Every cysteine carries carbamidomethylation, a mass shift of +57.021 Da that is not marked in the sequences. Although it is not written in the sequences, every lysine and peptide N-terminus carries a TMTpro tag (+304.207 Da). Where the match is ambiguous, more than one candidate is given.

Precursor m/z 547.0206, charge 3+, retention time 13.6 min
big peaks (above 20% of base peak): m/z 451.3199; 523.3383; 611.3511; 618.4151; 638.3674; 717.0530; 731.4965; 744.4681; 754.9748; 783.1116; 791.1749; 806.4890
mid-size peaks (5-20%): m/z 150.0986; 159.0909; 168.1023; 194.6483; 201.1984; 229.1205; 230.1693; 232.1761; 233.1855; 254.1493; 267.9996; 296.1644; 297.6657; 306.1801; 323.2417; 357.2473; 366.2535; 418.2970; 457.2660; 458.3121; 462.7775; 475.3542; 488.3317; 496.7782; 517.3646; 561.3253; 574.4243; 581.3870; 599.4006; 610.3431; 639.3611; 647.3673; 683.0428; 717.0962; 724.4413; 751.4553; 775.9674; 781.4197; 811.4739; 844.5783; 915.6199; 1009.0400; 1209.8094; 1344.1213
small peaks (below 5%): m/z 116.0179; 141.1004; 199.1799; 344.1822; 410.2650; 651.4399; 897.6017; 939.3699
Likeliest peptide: LVTLLALCK (almost certain, 99%)
Modifications: only the fixed ones
Elemental formula: C63[13C]14H137N13[15N]4O18S
Calculated mass: 1638.0399 Da
Mass error: +0.0 ppm
Share of listed intensity explained: 41%
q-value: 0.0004
Source protein: Multimerin-2 (MMRN2, Q9H8L6)
Residues: 65-73
Protein's organism: Homo sapiens
Order not fixed by the main ion series: none
What each peak is:
y2-NH3^2 297.6657
y2^2 306.1801
b1 418.2970
y1 451.3199
b2 517.3646
y2 611.3511
b3 618.4151
y3 724.4413
b4 731.4965
b5 844.5783
b6-H2O 897.6017
b6 915.6199

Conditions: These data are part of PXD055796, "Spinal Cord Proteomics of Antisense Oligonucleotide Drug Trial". The sample was obtained from Homo sapiens. The proteins underwent trypsin digestion. Instrument: Orbitrap Astral (fragmentation by HCD).